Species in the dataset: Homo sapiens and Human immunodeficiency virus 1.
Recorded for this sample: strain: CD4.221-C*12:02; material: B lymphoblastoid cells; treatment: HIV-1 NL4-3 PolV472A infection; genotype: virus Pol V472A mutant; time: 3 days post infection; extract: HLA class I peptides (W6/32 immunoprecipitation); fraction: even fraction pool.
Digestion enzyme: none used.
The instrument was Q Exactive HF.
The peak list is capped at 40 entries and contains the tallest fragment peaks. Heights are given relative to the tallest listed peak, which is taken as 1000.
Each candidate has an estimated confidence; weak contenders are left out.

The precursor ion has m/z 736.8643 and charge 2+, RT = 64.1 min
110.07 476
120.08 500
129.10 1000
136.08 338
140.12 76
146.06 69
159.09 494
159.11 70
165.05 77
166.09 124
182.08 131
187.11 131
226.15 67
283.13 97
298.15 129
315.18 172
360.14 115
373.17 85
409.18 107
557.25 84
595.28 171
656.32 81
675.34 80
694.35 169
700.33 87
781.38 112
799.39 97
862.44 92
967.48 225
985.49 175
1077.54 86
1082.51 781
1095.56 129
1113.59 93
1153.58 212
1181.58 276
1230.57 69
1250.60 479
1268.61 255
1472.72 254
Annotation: imm(H) at 110.07; a1 at 146.06; imm(W) at 159.09; y2-H2O at 187.11; WK internal at 315.18; b2 at 360.14; VGHD internal at 409.18; b4-H2O at 557.25; b5-H2O at 656.32; b12-H2O^2+ at 675.34; y7 at 700.33; y8-H2O at 781.38; y8 at 799.39; b8 at 967.48; y10 at 985.49; b9 at 1082.51; y11 at 1113.59; a10 at 1153.58; b10 at 1181.58; b11-H2O at 1250.60; b11 at 1268.61; precursor at 1472.72
Best hit: [+42.0106]-MWKSVVGHDVSVS
Posterior probability: 99%
Formula: C65H101N17O20S | Calculated mass: 1471.7130 Da | Explained intensity: 59% | Cleavages seen: 8 of 12 | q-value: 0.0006 | Source protein: Hematopoietic lineage cell-specific protein (HCLS1, P14317) | Location: 1-13 | Taxon: Homo sapiens | Measured neutral mass: 1471.714 Da